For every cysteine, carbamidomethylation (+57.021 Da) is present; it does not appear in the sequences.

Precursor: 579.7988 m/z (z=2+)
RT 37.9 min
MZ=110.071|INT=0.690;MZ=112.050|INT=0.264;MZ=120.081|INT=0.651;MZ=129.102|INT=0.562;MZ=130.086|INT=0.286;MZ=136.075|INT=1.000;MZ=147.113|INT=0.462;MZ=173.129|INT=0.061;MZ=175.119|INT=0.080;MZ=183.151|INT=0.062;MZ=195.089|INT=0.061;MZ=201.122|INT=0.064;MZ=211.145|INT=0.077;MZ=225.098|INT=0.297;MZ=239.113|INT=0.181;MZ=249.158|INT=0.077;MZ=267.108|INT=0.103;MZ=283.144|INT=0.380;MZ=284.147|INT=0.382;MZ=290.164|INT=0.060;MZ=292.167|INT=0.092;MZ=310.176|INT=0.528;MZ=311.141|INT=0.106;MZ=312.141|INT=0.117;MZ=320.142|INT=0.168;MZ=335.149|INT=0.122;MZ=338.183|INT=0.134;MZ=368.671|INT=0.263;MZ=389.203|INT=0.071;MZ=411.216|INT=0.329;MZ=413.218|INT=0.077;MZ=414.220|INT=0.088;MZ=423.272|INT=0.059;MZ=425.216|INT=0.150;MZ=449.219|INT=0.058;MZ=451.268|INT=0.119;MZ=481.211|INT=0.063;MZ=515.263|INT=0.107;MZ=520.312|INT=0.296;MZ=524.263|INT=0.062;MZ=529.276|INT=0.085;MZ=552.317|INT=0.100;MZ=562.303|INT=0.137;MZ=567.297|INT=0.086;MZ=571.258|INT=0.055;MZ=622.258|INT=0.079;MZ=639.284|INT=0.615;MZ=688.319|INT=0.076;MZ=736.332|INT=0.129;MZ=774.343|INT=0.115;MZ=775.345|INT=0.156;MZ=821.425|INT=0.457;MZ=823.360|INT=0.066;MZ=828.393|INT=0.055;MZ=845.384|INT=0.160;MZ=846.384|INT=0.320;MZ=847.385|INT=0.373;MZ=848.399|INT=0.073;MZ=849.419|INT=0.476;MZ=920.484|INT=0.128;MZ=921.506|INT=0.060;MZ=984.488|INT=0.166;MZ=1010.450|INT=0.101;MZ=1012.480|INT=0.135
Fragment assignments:
147.113,y1 +K
310.176,y2 +Y
520.312,y4 +PI
920.484,y7 +ERD
529.276,y8^2 +H
239.113,b2 +TH
524.263,b4 +ER
639.284,b5 +D
320.142,b5^2
736.332,b6 +P
368.671,b6^2
849.419,b7 +I
425.216,b7^2
1012.480,b8 +Y
129.102,y1-H2O
130.086,y1-NH3
292.167,y2-H2O
622.258,b5-NH3
311.141,b5-H2O^2
821.425,a7
984.488,a8
183.151,int PI-CO
211.145,int PI
267.108,int HE
110.071,imm. H
136.075,imm. Y
Likeliest peptide: THERDPIYK 0.99
PTMs: none; Molecular formula: C51H79N15O16; Monoisotopic mass: 1157.5829 Da; Precursor mass error: +0.1 ppm; Matched intensity: 57%; Cleavages seen: 7 of 8; Protein match: Caspase-12 (Casp12, O08736); Taxon: Mus musculus

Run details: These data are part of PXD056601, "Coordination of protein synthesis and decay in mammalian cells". Source species: Mus musculus. Proteolytic enzyme: trypsin. Acquisition: HCD on Orbitrap Exploris 480.